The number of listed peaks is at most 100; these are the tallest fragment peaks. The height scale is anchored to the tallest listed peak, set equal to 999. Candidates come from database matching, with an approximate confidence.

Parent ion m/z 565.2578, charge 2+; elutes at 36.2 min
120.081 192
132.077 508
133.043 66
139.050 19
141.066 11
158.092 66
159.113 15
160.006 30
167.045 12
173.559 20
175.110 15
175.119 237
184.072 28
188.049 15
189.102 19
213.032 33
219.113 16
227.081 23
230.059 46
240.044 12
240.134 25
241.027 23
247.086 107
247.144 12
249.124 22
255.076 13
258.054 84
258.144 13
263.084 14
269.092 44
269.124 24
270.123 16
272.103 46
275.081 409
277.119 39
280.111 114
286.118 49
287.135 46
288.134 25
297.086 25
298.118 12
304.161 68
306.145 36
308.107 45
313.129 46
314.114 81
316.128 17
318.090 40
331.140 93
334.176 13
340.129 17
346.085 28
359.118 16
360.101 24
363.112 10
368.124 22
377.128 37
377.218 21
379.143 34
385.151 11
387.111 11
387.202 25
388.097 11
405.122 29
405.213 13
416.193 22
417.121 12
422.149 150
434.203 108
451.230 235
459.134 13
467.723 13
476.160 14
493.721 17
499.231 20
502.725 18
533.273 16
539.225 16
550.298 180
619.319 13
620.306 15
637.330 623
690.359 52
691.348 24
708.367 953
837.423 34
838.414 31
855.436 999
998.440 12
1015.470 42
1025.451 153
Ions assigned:
855.436	y7+
708.367	y6+
637.330	y5+
275.081	b2+
175.119	y1+
451.230	y3+
120.081	immonium F
550.298	y4+
422.149	b3+
280.111	int C[Carbamidomethyl]F-CO
434.203	y3-NH3+
247.086	a2+
258.054	b2-NH3+
304.161	y2+
158.092	y1-NH3+
133.043	immonium C(cam)
690.359	y6-H2O+
287.135	y2-NH3+
308.107	int C[Carbamidomethyl]F
1015.470	y8+
277.119	int FE
306.145	int FAS
379.143	int C[Carbamidomethyl]FA
837.423	y7-H2O+
838.414	y7-NH3+
405.122	b3-NH3+
240.134	int ASV-H2O
288.134	int FAS-H2O
249.124	int FE-CO
499.231	y8-H2O++
533.273	y4-NH3+
219.113	int FA
620.306	y5-NH3+
476.160	b4-NH3+
258.144	int ASV
405.213	int FASV
334.176	int SVF
619.319	y5-H2O+
247.144	int VF
998.440	y8-NH3+
Putative peptide: NC[Carbamidomethyl]FASVFER (99%)
Modifications: carbamidomethylation on C2
Chemical formula: C49H72N14O15S
Precursor error: -1.0 ppm
Intensity explained: 74%
Cleavages seen: 8 of 8
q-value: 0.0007
Observed mass: 1128.501 Da
Stretches of unproven order: none

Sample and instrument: Digestion of the proteins employed trypsin. The mass spectrometer used for acquisition was Orbitrap Fusion.